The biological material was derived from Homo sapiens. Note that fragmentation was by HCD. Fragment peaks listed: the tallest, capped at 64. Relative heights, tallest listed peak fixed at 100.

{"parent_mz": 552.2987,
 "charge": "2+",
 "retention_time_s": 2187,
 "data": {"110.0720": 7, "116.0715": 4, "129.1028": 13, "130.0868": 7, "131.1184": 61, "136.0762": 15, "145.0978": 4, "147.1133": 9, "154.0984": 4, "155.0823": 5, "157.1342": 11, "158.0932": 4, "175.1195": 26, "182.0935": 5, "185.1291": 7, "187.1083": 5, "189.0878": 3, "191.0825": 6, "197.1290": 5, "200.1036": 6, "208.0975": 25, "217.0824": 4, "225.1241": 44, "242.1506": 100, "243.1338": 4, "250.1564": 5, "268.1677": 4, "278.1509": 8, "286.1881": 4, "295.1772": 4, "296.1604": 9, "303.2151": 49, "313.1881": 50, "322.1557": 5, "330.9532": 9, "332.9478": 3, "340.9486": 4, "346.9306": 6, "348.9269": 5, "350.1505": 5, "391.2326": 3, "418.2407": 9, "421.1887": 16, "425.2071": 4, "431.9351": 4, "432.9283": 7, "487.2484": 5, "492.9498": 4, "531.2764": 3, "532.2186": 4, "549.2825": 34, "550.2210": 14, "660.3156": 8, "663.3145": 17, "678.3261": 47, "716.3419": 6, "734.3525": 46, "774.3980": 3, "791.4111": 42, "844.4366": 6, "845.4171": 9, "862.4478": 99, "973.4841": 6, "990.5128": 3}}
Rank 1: LQALEMDRK (very strong)
Theoretical neutral mass: 1102.5805 Da
Error: +2.1 ppm
Explained intensity: 62%
Protein: Spliceosome associated factor 3, U4/U6 recycling protein (SART3, Q15020)
Taxon: Homo sapiens
Precursor neutral mass: 1102.583 Da
Residues whose order the peaks leave open: none
What each peak is:
y1-18	129.1028
y1-17	130.0868
y1	147.1133
internal AL-28	157.1342
internal AL	185.1291
internal QA	200.1036
b2-17	225.1241
b2	242.1506
internal LE	243.1338
y2-17	286.1881
b3-18	295.1772
b3-17	296.1604
y2	303.2151
b3	313.1881
y3	418.2407
y8-17^2	487.2484
y4-18	531.2764
internal EMDR	532.2186
y4	549.2825
y5-18	660.3156
y5	678.3261
y6	791.4111
y7-18	844.4366
y7-17	845.4171
y7	862.4478
y8-17	973.4841
y8	990.5128